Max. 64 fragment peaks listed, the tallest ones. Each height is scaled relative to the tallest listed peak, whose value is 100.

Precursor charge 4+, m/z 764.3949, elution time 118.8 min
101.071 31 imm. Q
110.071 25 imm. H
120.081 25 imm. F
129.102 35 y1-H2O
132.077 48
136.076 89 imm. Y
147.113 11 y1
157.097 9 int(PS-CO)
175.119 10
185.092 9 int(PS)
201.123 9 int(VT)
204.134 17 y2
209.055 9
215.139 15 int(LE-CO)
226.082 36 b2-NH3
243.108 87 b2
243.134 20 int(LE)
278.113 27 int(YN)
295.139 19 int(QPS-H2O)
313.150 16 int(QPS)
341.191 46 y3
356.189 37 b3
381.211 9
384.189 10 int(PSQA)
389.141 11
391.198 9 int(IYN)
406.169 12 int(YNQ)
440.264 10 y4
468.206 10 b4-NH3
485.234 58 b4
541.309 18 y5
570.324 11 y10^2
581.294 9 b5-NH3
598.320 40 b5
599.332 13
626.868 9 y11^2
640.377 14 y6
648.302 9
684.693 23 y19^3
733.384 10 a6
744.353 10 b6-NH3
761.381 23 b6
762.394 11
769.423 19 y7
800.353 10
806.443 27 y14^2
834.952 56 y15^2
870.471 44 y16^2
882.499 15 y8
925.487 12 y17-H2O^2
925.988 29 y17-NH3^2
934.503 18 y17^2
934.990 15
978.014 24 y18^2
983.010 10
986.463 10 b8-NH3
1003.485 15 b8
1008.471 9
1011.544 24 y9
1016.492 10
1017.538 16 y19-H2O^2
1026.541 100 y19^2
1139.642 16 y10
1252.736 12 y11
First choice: NQLEIYNQPSQAGPFDIKEIEVTVHGK [99%]
Chemical formula: C136H212N36O44 | Theoretical neutral mass: 3053.5458 Da | Matched intensity: 88% | Bonds covered: 22 of 26 | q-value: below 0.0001 | Precursor neutral mass: 3053.550 Da

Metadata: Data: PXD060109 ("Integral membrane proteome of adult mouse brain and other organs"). The analysed material came from Mus musculus. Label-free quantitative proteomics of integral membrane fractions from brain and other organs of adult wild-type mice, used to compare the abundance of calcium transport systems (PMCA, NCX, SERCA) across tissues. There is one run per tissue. Sample details: genotype: wild type; material: skeletal muscle; extract: integral membrane fraction (carbonate-extracted); time: adult. The peptides result from digestion with trypsin.